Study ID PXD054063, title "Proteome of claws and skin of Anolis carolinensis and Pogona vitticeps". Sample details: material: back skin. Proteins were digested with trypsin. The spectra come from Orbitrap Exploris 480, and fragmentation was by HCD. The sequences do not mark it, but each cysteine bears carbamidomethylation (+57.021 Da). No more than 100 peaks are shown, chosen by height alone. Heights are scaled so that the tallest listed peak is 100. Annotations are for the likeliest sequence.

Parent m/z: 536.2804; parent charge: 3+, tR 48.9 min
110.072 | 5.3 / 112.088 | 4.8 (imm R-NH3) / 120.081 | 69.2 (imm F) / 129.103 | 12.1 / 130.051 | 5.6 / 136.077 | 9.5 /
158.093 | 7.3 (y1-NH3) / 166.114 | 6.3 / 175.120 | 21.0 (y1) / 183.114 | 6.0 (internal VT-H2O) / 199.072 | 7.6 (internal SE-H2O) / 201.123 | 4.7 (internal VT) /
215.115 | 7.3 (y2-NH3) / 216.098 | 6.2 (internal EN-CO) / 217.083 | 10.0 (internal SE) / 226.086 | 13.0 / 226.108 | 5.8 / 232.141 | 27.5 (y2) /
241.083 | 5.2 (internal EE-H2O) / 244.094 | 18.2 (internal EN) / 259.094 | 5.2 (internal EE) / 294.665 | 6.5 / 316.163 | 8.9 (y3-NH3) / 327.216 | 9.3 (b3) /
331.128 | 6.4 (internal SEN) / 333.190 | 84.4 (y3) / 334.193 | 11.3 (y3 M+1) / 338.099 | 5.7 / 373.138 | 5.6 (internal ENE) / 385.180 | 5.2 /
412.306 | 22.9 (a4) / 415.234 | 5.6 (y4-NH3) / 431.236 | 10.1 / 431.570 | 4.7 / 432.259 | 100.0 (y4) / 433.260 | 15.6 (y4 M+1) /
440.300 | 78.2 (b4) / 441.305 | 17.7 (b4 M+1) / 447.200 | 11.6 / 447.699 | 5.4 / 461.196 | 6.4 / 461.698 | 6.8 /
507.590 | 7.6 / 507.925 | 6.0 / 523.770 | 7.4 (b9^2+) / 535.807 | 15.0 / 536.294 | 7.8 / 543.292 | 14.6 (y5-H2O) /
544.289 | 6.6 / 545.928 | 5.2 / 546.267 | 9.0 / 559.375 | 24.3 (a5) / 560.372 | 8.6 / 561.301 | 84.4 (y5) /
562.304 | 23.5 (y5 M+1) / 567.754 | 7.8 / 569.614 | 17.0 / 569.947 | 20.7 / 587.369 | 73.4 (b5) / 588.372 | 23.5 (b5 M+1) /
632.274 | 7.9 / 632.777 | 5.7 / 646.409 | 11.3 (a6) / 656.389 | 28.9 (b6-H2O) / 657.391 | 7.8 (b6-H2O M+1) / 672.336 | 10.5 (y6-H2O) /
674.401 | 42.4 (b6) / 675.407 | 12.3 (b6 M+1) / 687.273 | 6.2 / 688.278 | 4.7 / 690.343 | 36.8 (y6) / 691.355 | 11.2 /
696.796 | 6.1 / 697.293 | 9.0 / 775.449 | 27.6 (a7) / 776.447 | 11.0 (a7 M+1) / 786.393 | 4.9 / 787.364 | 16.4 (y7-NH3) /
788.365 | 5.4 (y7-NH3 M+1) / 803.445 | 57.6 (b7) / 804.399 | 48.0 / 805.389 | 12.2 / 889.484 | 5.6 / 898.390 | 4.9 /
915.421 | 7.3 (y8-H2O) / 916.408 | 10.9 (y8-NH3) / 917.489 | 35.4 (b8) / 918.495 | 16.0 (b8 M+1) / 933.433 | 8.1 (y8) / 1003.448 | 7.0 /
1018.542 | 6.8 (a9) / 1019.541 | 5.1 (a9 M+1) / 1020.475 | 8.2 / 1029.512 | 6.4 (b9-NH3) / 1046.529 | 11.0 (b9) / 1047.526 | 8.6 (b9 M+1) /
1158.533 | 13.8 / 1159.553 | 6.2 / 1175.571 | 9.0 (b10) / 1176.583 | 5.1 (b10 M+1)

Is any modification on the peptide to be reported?
No, there is none to report.

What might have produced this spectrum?
RIGIFSENEEVTGR
Match confidence: 0.99

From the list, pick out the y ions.
y1, y2, y3, y4, y5, y6 and y8.